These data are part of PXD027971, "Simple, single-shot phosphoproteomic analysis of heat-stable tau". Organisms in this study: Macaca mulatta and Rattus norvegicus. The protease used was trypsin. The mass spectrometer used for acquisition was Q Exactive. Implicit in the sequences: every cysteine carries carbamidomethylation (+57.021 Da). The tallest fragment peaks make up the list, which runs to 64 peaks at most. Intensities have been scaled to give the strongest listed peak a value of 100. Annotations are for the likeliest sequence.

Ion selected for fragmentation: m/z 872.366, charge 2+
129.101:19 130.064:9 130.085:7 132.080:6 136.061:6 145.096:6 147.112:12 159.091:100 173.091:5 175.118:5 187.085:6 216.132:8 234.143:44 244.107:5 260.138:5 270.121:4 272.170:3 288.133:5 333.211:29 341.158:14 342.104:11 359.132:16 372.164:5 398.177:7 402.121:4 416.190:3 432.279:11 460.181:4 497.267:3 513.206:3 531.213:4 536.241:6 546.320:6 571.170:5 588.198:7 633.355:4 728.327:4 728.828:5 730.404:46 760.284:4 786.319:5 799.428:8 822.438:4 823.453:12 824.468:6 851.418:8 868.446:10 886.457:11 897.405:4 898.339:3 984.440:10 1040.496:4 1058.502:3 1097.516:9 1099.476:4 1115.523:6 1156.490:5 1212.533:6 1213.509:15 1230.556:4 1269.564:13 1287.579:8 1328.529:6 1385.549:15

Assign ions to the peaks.
- y(1)+, 147.11
- y(2)+, 234.14
- y(3)+, 333.21
- y(4)+, 432.28
- y(5)+, 546.32
- y(6)+, 633.36
- y(7)+, 730.40
- y(8)+, 897.41
- y(9)+, 984.44
- y(11)+, 1156.49
- y(12)+, 1213.51
- y(13)+, 1328.53
- y(14)+, 1385.55
- y(15)++, 786.32
- b(2)+, 173.09
- b(4)+, 416.19
- b(5)+, 531.21
- b(8)+, 760.28
- y(1)-H2O+, 129.10
- y(1)-NH3+, 130.09
- y(2)-H2O+, 216.13
- y(8)-H3PO4+, 799.43
- y(9)-H3PO4+, 886.46
- y(11)-H3PO4+, 1058.50
- y(12)-H3PO4+, 1115.52
- y(13)-H3PO4+, 1230.56
- y(14)-H3PO4+, 1287.58
- b(3)-H2O+, 341.16
- b(4)-H2O+, 398.18
- b(5)-H2O+, 513.21
- a(2)+, 145.10
- internal WG, 244.11
- internal TW-CO, 260.14
- internal TW-H2O, 270.12
- internal TW, 288.13
- internal WGD, 359.13
- internal TWGD, 460.18
- internal PSNVV, 497.27
- immonium W, 159.09

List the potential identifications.
1. ATWGDGGDSS[Phospho]PSNVVSK	0.98

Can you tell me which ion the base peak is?
Identity of m/z 159.091: immonium W - the immonium ion of tryptophan.